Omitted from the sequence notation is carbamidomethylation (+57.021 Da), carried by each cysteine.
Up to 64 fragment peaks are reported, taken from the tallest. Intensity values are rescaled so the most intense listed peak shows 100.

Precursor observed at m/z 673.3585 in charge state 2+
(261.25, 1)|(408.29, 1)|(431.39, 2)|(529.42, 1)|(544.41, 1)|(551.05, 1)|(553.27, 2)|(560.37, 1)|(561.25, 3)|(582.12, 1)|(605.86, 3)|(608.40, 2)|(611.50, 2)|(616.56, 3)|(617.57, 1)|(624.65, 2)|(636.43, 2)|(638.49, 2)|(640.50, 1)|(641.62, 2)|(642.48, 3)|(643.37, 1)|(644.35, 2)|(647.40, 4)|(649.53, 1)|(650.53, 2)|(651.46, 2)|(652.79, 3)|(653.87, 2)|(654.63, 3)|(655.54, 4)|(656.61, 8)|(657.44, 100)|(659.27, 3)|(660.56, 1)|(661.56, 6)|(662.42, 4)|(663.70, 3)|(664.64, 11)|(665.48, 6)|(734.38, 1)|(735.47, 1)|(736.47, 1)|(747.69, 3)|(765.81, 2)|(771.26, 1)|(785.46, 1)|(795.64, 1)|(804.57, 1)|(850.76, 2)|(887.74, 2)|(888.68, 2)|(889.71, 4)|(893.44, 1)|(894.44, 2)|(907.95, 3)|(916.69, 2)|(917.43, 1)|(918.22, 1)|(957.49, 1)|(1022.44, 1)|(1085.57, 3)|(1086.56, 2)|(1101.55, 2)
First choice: LM[Oxidation]QGDQILAVNK
Reliability: 99%
Modifications: oxidation on M2; Formula: C57H100N16O19S; Calculated monoisotopic mass: 1344.7071 Da; Cleavages seen: 2 of 11; Residues whose order the peaks leave open: L1-D5, I7-K12
Matched peaks: b_5+ (561.25) | y_6+ (657.44) | p-H2O++ (664.64)

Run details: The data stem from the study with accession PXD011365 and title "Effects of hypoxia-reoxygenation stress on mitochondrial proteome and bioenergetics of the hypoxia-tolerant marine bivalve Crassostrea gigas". The analysed material came from Magallana gigas. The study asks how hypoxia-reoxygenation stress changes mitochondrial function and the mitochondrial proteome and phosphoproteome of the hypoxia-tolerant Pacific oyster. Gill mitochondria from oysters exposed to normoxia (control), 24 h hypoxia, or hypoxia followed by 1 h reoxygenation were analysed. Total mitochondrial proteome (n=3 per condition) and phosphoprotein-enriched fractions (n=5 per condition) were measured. Sample details: material: gill mitochondria; extract: phosphoprotein-enriched mitochondrial proteins. The protease used was trypsin. MS2 resolution: low (0.5 m/z tolerance).